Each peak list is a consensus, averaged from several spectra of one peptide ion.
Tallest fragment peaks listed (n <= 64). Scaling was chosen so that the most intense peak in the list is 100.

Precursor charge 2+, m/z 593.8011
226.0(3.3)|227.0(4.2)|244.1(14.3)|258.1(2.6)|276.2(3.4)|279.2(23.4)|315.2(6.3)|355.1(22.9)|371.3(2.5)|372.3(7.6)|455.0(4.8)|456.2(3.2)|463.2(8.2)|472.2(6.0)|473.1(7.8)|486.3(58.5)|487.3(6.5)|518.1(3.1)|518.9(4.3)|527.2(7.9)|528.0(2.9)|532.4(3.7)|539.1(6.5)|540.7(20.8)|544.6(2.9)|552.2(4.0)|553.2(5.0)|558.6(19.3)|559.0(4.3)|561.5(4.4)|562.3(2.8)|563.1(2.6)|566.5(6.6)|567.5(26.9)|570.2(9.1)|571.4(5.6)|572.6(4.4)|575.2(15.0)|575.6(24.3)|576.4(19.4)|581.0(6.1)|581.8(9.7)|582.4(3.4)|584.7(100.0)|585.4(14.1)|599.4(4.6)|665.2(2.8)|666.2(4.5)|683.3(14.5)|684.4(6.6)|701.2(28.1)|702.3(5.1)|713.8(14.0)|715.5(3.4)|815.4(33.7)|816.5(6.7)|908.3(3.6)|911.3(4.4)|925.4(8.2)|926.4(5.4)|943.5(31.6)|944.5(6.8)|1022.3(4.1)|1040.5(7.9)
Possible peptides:
1. DQQTDLPLEK, probability 99%
Mods: none
Molecular formula: C50H83N13O20
Monoisotopic mass: 1185.5877 Da
Explained intensity: 54%
Bonds covered: 7 of 9
From protein: mRNA export protein 33 (mep33, Q9USV4)
Species: Schizosaccharomyces pombe
Residues whose order the peaks leave open: D1-Q2, P7-L8
Annotation:
precursor-H2O^2+: 584.7
y4: 486.3
y7: 815.4
y8: 943.5
b6: 701.2
b3-NH3: 355.1
b6-H2O: 683.3
b2: 244.1
b5-H2O: 570.2
y8-H2O: 925.4
b9: 1040.5
b4: 473.1
y8 13C: 944.5
y7 13C: 816.5
y4 13C: 487.3
b6 13C: 702.3
y5: 599.4
b2-NH3: 227.0
y2: 276.2
y5-NH3: 582.4
b2-H2O: 226.0
y2-H2O: 258.1
y3-H2O: 371.3

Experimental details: Sample from Schizosaccharomyces pombe. Frag. method: CID. MS2 resolution: low (0.5 m/z tolerance).